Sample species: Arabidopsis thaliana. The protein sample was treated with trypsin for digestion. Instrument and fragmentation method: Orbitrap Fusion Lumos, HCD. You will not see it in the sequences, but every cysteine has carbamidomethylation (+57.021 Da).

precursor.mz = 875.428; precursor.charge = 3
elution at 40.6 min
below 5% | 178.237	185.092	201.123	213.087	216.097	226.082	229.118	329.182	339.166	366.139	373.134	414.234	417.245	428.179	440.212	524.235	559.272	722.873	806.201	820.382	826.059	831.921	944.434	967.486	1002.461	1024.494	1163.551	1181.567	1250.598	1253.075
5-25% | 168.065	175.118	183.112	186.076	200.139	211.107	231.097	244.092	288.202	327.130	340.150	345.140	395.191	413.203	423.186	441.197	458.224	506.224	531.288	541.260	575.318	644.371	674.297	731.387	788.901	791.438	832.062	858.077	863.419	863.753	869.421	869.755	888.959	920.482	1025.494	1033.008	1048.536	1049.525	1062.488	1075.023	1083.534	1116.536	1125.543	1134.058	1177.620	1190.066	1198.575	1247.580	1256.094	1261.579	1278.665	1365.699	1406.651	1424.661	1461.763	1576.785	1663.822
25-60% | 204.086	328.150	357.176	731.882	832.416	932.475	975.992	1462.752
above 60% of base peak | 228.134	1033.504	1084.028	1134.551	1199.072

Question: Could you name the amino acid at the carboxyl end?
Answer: That is arginine (R).

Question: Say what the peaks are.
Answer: 175.118 (y1), 288.202 (y2), 417.245 (y3), 531.288 (y4), 644.371 (y5), 791.438 (y6), 920.482 (y7), 1049.525 (y8), 1177.620 (y9), 1278.665 (y10), 1365.699 (y11), 1462.752 (y12), 731.882 (y12++), 1576.785 (y13), 788.901 (y13++), 1663.822 (y14), 832.416 (y14++), 888.959 (y15++), 932.475 (y16++), 975.992 (y17++), 1033.504 (y18++), 1084.028 (y19++), 1134.551 (y20++), 1199.072 (y21++), 1256.094 (y22++), 228.134 (b2), 357.176 (b3), 458.224 (b4), 559.272 (b5), 674.297 (b6), 722.873 (y12-H2O++), 1024.494 (y18-H2O++), 1075.023 (y19-H2O++), 1125.543 (y20-H2O++), 1190.066 (y21-H2O++), 1247.580 (y22-NH3++), 211.107 (b2-NH3), 339.166 (b3-H2O), 340.150 (b3-NH3), 440.212 (b4-H2O), 441.197 (b4-NH3), 541.260 (b5-H2O), 200.139 (a2), 329.182 (a3), 869.421 (prec-H2O+++), 869.755 (prec-NH3+++), 183.112 (SI-H2O internal), 185.092 (PS internal), 201.123 (SI internal), 213.087 (ET-H2O internal), 216.097 (NE-CO internal), 226.082 (NE-H2O internal), 231.097 (ET internal), 244.092 (NE internal), 327.130 (NET-H2O internal), 345.140 (NET internal), 414.234 (PSTK internal)

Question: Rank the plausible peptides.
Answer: LNETTDSSISNPSTKQ[Deamidated]EFLNEIR 0.99

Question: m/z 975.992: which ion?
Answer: The peak at m/z 975.992 is y17++: the last 17 residues (SSISNPSTKQEFLNEIR), charge 2+.